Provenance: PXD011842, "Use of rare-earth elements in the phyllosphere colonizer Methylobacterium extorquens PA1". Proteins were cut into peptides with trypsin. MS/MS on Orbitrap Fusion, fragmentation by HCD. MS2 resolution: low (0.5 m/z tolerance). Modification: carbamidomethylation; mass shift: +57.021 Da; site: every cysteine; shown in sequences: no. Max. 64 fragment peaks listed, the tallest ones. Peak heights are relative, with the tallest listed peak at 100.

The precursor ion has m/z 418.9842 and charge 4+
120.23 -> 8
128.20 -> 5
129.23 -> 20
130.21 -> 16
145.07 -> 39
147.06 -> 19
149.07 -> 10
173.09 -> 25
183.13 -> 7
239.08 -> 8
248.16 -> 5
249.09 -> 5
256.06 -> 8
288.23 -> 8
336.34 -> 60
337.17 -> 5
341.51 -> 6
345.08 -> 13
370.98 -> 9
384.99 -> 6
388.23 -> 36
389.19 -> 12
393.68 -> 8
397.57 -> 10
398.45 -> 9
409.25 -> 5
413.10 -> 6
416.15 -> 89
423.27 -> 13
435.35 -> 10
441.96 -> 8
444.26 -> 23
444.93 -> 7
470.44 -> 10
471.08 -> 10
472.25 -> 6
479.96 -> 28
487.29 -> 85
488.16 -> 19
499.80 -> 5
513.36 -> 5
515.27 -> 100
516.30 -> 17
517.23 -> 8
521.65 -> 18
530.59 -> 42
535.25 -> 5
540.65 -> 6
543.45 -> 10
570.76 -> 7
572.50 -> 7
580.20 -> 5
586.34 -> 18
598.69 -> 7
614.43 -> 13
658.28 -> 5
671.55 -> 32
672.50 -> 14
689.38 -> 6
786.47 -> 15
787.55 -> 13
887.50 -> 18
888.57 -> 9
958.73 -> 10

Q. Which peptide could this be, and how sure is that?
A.
#1 RMGAVVTATDVRPATK: 99%

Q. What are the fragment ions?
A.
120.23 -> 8 none
128.20 -> 5 none
129.23 -> 20 a1 or y1-H2O
130.21 -> 16 none
145.07 -> 39 b2++
147.06 -> 19 y1
149.07 -> 10 none
173.09 -> 25 b3++
183.13 -> 7 none
239.08 -> 8 none
248.16 -> 5 y2
249.09 -> 5 none
256.06 -> 8 none
288.23 -> 8 b2
336.34 -> 60 y6++
337.17 -> 5 none
341.51 -> 6 none
345.08 -> 13 b3
370.98 -> 9 none
384.99 -> 6 none
388.23 -> 36 a4
389.19 -> 12 none
393.68 -> 8 b8++ or y7++
397.57 -> 10 none
398.45 -> 9 none
409.25 -> 5 none
413.10 -> 6 none
416.15 -> 89 y4 or b4
423.27 -> 13 none
435.35 -> 10 b9-H2O++ or y8-H2O++
441.96 -> 8 none
444.26 -> 23 b9++ or y8++
444.93 -> 7 none
470.44 -> 10 none
471.08 -> 10 none
472.25 -> 6 none
479.96 -> 28 y9++
487.29 -> 85 a5
488.16 -> 19 none
499.80 -> 5 none
513.36 -> 5 none
515.27 -> 100 b5
516.30 -> 17 b5 isotope
517.23 -> 8 none
521.65 -> 18 none
530.59 -> 42 y10++
535.25 -> 5 none
540.65 -> 6 none
543.45 -> 10 none
570.76 -> 7 none
572.50 -> 7 y5
580.20 -> 5 none
586.34 -> 18 a6
598.69 -> 7 none
614.43 -> 13 b6
658.28 -> 5 none
671.55 -> 32 y6
672.50 -> 14 y6 isotope
689.38 -> 6 none
786.47 -> 15 y7 or b8
787.55 -> 13 none
887.50 -> 18 y8 or b9
888.57 -> 9 none
958.73 -> 10 y9

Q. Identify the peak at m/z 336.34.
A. The annotation at m/z 336.34 is y6++, which stands for the last 6 residues (VRPATK), charge 2+.